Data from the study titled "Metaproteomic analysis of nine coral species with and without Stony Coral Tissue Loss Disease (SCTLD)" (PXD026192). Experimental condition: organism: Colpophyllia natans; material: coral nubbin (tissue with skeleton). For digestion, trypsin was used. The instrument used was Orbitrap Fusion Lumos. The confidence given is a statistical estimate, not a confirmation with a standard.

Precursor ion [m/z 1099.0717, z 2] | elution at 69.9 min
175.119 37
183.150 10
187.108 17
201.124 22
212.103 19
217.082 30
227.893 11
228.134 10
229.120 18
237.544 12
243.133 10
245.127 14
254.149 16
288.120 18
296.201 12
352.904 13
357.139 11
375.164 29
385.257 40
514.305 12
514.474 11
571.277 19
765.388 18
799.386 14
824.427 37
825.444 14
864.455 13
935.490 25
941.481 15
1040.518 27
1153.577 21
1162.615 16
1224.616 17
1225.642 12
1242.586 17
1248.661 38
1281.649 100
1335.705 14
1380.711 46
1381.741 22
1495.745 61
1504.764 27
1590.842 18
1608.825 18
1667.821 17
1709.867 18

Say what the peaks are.
1281.649 -> y_11, 1495.745 -> y_13, 1380.711 -> y_12, 385.257 -> y_3, 824.427 -> y_6, 175.119 -> y_1, 217.082 -> int(SE), 1040.518 -> y_8, 201.124 -> int(LS), 1153.577 -> y_9, 571.277 -> b_6-H2O, 229.120 -> int(LD), 1709.867 -> y_15, 1608.825 -> y_14, 1590.842 -> y_14-H2O, 1224.616 -> y_10, 254.149 -> b_3-H2O, 799.386 -> b_8-H2O, 514.305 -> y_4, 228.134 -> int(VGA)

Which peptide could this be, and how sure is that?
#1 LTGSETLDVGALSEYFEPLR, 90%

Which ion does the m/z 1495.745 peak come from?
m/z 1495.745 is identified as y_13, representing the last 13 residues (DVGALSEYFEPLR), charge 1+.

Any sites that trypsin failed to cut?
Zero.

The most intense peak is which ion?
The peak at m/z 1281.649 comes from y_11, that is, the last 11 residues (GALSEYFEPLR), charge 1+.

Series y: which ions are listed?
y1, y3, y4, y6, y8, y9, y10, y11, y12, y13, y14 and y15.